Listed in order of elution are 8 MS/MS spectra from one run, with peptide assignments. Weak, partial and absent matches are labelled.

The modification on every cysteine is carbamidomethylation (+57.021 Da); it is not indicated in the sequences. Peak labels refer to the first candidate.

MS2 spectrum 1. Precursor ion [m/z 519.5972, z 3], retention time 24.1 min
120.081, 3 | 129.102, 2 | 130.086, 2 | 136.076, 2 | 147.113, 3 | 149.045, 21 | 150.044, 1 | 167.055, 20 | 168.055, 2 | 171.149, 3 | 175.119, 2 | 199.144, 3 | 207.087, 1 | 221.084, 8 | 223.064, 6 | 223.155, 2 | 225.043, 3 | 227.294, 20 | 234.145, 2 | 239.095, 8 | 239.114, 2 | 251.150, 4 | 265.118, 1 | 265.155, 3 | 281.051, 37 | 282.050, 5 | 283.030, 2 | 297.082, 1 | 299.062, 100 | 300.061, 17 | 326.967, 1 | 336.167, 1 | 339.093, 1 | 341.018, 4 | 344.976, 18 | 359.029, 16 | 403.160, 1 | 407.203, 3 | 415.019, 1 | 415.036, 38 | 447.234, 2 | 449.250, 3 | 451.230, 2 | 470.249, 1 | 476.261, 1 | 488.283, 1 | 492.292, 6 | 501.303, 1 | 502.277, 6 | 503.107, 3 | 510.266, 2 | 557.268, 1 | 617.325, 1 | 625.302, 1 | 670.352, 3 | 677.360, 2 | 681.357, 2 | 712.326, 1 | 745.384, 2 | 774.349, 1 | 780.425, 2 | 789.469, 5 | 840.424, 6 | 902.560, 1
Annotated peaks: y1 +K 147.113, y6 712.326, y7 +K 840.424, y8++ +V 470.249, b4 502.277, y1-H2O 129.102, y1-NH3 130.086, immonium F 120.081
Potential peptides:
  KEMLDVKFMADTK as its M+1 isotope, 30%

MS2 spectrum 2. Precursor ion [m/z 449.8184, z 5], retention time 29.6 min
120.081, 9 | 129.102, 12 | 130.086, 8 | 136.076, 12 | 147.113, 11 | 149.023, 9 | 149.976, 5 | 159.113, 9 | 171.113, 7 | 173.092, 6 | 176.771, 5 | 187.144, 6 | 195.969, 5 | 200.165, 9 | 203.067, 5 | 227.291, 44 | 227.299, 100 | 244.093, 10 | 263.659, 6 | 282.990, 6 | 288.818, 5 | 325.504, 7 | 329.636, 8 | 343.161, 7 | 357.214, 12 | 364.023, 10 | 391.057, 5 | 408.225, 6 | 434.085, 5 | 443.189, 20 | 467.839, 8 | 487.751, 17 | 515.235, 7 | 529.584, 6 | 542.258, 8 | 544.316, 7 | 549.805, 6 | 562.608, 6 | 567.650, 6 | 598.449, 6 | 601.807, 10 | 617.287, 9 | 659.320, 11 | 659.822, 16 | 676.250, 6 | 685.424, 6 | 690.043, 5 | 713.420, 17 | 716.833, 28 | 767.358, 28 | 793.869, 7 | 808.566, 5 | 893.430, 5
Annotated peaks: y1 +K 147.113, y7++ 487.751, y7+++ 325.504, y9++ +LD 601.807, y10++ +D 659.320, y11++ +D 716.833, y12++ +T 767.358, b4 443.189, b5 +V 542.258, y1-H2O 129.102, y1-NH3 130.086, y13-H2O++ 793.869, y15-NH3++ 893.430, internal NEV 343.161, immonium F 120.081, immonium Y 136.076, y10++ iso1 659.822
Potential peptides:
  AQNEVVATDDLDFRHHSYK, 90%
PTMs: none
Formula: C97H145N29O33
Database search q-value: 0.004
Peptide ends: one end was not made by the enzyme

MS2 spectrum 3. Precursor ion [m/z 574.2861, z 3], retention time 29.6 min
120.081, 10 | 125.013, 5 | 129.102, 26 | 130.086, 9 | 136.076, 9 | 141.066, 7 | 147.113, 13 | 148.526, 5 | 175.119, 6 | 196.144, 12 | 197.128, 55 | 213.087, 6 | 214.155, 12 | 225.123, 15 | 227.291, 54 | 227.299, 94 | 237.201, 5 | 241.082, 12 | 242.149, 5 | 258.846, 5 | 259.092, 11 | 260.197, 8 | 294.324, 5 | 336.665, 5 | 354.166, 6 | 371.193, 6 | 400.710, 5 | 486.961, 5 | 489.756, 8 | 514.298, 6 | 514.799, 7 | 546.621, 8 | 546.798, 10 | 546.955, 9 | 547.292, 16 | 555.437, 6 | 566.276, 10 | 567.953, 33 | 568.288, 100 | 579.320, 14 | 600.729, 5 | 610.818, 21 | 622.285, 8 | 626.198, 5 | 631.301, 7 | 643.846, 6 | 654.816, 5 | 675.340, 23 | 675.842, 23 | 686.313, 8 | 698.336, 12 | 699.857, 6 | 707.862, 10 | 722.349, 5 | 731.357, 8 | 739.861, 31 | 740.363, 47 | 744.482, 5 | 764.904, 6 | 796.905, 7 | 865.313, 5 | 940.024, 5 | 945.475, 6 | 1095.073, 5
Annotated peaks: y1 +K 147.113, y2 +L 260.197, y6 722.349, y9++ +LRT 546.798, y11++ +EE 675.842, y12++ +E 740.363, y13++ +L 796.905, b2 +QL 242.149, b3 +E 371.193, b10++ 631.301, y1-H2O 129.102, y1-NH3 130.086, y9-CH4SO++ 514.799, y11-CH4SO++ 643.846, y12-H2O++ 731.357, y13-CH4SO++ 764.904, b2-NH3 225.123, b3-NH3 354.166, b10-H2O++ 622.285, a2 214.155, prec-H2O+++ 568.288
Potential peptides:
  QLEEELRTM(ox)DQ(deam)ALK, 95%
PTMs: oxidation on M9 and deamidation on Q11
Formula: C71H121N19O28S
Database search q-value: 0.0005

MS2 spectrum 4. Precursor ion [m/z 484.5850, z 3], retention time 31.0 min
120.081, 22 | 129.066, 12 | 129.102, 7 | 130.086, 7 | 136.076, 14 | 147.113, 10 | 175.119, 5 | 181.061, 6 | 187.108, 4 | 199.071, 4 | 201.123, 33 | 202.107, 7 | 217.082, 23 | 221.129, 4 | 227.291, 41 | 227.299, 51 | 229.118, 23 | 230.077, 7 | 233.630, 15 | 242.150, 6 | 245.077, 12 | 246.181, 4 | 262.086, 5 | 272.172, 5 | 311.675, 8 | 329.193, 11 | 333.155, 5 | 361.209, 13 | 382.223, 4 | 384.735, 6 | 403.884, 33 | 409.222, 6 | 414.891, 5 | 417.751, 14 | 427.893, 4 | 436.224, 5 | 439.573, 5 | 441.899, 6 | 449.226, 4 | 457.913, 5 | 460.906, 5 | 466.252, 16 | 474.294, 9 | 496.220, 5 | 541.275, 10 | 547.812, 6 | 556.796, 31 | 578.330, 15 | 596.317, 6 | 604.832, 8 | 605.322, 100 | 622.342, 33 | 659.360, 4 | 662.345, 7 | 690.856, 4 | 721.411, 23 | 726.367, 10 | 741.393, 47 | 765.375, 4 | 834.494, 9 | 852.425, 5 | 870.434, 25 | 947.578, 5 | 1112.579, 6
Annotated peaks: y1 +R 175.119, y2 +P 272.172, y3 +G 329.193, y4 +H 466.252, y4++ 233.630, y6 +GV 622.342, y6++ 311.675, y7 +V 721.411, y7++ 361.209, y8 +L 834.494, y8++ 417.751, y9 +L 947.578, y9++ 474.294, y10++ +M(ox) 547.812, y11++ +N 604.832, y12++ +N(deam) 662.345, y12+++ 441.899, y13++ +G 690.856, y13+++ 460.906, b2 +AG 129.066, y4-NH3 449.226, y6-NH3 605.322, y11-NH3++ 596.317
Potential peptides:
  AGN(deam)NM(ox)LLVGVHGPR, 65%
  AGNN(deam)M(ox)LLVGVHGPR, 35%
Localization is not certain.

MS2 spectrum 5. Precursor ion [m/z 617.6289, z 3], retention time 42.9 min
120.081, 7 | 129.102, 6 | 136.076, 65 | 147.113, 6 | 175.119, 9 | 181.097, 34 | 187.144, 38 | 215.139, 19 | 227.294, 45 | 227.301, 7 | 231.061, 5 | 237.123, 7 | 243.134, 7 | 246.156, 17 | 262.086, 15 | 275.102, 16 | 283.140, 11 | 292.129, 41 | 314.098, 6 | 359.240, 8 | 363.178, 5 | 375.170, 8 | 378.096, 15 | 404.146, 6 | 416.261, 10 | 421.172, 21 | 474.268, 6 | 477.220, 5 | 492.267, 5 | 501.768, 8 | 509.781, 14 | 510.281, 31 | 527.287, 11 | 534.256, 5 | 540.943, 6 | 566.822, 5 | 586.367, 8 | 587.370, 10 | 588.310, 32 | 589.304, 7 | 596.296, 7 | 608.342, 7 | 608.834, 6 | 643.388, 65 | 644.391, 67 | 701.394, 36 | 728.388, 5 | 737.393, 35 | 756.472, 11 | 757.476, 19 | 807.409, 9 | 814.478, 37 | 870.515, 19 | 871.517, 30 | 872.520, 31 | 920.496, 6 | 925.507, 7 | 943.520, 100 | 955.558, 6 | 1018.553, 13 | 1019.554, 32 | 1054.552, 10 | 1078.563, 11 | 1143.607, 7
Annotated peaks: y1 +K 147.113, y4 +HAH 492.267, y7 +SDL 807.409, y8 +L 920.496, y10 +SA 1078.563, y14++ 737.393, y15+++ +M(ox) 540.943, b2 +DD 231.061, b3 +M(ox) 378.096, y1-H2O 129.102, y14-H2O++ 728.388, b3-CH4SO 314.098, prec-CH4SO+++ 596.296
Potential peptides:
  DDM(ox)PNALSALSDLHAHK, 75%

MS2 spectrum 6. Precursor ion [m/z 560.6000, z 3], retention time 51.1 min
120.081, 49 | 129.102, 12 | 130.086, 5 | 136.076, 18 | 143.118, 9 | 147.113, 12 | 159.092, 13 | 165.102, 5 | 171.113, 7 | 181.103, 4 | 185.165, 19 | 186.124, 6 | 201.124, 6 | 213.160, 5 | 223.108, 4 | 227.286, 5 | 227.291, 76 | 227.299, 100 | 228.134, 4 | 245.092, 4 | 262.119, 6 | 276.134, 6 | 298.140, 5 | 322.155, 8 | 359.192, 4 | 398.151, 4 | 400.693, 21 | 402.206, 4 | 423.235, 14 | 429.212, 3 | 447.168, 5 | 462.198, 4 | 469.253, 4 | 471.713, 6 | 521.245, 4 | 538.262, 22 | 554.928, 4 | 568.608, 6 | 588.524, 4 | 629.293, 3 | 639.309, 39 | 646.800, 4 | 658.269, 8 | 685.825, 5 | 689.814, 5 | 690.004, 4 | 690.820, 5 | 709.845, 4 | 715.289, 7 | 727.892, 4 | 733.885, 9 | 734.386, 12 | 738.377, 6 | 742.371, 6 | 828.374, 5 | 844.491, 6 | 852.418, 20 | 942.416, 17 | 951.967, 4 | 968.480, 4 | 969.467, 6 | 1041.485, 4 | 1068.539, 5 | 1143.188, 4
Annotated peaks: nothing assigned
Potential peptides: unknown

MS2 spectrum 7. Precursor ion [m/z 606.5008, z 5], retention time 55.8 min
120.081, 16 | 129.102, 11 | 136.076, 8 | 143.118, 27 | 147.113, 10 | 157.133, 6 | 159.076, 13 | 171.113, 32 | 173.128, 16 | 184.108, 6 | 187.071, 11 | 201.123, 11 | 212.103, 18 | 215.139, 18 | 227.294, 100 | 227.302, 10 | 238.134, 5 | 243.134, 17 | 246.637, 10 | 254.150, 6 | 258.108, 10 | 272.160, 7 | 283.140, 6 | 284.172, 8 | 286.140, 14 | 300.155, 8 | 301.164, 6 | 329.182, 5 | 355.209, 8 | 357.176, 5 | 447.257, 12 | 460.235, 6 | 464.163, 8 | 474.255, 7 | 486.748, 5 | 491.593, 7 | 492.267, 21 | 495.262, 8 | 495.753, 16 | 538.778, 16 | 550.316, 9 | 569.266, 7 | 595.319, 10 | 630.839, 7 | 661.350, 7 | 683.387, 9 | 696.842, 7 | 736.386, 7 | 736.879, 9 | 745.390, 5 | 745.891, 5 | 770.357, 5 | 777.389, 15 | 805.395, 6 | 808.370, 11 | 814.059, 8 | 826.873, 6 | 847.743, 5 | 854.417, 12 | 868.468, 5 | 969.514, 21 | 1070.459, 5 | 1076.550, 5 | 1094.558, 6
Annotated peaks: nothing assigned
Potential peptides: no confident match

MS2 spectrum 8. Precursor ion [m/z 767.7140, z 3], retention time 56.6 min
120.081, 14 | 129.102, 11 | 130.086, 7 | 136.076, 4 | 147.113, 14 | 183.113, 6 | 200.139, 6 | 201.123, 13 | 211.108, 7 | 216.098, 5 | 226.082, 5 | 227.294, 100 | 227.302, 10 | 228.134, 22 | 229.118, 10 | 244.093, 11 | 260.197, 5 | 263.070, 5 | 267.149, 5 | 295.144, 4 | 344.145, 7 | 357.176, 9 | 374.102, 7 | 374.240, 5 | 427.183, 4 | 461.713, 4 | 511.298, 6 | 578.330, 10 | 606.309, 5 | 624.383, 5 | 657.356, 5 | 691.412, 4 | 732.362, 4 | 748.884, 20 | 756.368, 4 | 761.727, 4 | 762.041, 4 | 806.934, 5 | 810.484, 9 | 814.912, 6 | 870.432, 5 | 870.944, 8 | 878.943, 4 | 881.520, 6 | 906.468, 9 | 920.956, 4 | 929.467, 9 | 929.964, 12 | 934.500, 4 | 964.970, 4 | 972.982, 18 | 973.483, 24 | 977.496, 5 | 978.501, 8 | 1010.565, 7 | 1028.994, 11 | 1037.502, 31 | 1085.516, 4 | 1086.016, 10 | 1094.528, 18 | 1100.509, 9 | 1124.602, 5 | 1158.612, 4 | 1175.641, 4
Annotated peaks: y1 +K 147.113, y2 +I 260.197, y5 +GNF 578.330, y6 +I 691.412, y8 +EN 934.500, y10 +QL 1175.641, y13++ +NW(ox)H 814.912, y14++ +Q 878.943, y15++ +T 929.467, y16++ +S 972.982, y17++ +E 1037.502, y18++ +N 1094.528, b2 +IN 228.134, b3 +E 357.176, y1-H2O 129.102, y1-NH3 130.086, y10-NH3 1158.612, y12-H2O++ 748.884, y14-NH3++ 870.432, y15-NH3++ 920.956, y17-NH3++ 1028.994, y18-H2O++ 1085.516, y18-NH3++ 1086.016, b2-NH3 211.108, b4-NH3 427.183, a2 200.139, prec-NH3+++ 762.041, internal NE-CO 216.098, internal NE-H2O 226.082, internal NE 244.093, immonium F 120.081, y15++ iso1 929.964, y16++ iso1 973.483
Potential peptides:
  INESTQNW(ox)HQLENIGNFIK, 65%
  INESTQNWH(ox)QLENIGNFIK, 5%
Localization is not certain.

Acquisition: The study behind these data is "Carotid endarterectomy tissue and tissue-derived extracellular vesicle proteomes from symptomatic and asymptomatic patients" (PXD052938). Derived from Homo sapiens. Digestion was done with trypsin. Instrument used: Orbitrap Exploris 480. Fragmentation used: HCD.